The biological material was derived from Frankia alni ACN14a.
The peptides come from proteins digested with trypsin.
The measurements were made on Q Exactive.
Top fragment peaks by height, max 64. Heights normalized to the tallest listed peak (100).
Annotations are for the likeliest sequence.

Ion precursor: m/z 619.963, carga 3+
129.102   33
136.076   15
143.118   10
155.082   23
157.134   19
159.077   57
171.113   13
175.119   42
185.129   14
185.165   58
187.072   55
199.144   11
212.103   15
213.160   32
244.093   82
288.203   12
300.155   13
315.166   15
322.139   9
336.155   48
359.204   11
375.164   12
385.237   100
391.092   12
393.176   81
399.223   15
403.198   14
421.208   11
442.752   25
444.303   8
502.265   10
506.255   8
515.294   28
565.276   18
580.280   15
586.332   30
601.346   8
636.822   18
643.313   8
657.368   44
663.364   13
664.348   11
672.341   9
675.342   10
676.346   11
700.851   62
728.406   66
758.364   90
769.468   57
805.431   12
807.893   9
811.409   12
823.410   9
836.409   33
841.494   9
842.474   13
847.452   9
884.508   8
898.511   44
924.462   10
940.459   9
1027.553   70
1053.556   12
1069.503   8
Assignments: 175.12: y1, 444.30: y3, 769.47: y6, 385.24: y6^2+, 442.75: y7^2+, 580.28: y9^2+, 636.82: y10^2+, 672.34: y11^2+, 700.85: y12^2+, 758.36: y13^2+, 807.89: y14^2+, 836.41: y15^2+, 187.07: b2, 244.09: b3, 159.08: a2, 157.13: internal AI-CO, 185.13: internal AI, 391.09: internal C[Carbamidomethyl]DD
Sequences that fit: {"DAGVDGAIC[Carbamidomethyl]DDPVEIRR": "secure, 99%"}
Formula: C75H124N24O29S | Calculated mass: 1856.8687 Da | Explained intensity: 43% | Bond coverage: 11 of 16 | Order taken from the database: D1-A2, C9-D10, P12-E14, I15-R16
Further peaks fit a co-eluting peptide: VIEGLAAAGVSPR, 2+, precursor 620.36. Ions: 213.16: b2, 359.20: y3, 399.22: b4, 515.29: y5, 586.33: y6, 657.37: y7, 728.41: y8, 841.49: y9, 898.51: y10, 1027.55: y11